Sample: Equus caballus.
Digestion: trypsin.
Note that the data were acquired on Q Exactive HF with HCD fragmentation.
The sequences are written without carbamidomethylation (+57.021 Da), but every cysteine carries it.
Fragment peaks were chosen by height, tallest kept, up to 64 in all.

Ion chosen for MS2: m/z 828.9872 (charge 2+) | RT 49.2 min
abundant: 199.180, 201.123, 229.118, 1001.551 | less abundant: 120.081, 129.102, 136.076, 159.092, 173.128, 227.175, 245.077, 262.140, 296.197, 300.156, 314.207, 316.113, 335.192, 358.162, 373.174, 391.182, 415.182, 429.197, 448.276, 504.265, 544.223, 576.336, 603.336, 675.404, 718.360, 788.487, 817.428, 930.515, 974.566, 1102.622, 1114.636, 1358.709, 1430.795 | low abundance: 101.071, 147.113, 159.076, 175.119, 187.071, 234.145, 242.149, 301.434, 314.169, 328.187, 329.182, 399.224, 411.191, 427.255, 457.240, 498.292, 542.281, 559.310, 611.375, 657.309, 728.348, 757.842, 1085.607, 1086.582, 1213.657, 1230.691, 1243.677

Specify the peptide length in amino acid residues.
It contains 14 residues.

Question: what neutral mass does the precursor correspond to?
Computed: 1655.960 Da. Method: (m/z − 1.00728) × 2.

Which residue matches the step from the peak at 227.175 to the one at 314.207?
The interval measures 87.032 and matches serine (S), residue mass 87.032.

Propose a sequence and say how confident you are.
LISIQQWLVQLTSK, high, 99%

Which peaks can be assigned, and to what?
101.071: immonium Q | 129.102: y1-H2O | 147.113: y1 | 159.092: immonium W | 199.180: a2 | 227.175: b2 | 234.145: y2 | 296.197: b3-H2O | 314.207: b3 | 329.182: int. SIQ | 335.192: y3 | 448.276: y4 | 457.240: int. SIQQ | 559.310: y5-NH3 | 576.336: y5 | 675.404: y6 | 788.487: y7 | 974.566: y8 | 1085.607: y9-NH3 | 1102.622: y9 | 1213.657: y10-NH3 | 1230.691: y10 | 1430.795: y12

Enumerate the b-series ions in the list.
b2 and b3.

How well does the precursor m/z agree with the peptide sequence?
m/z calculated: 828.9878. Resulting error: -0.7 ppm.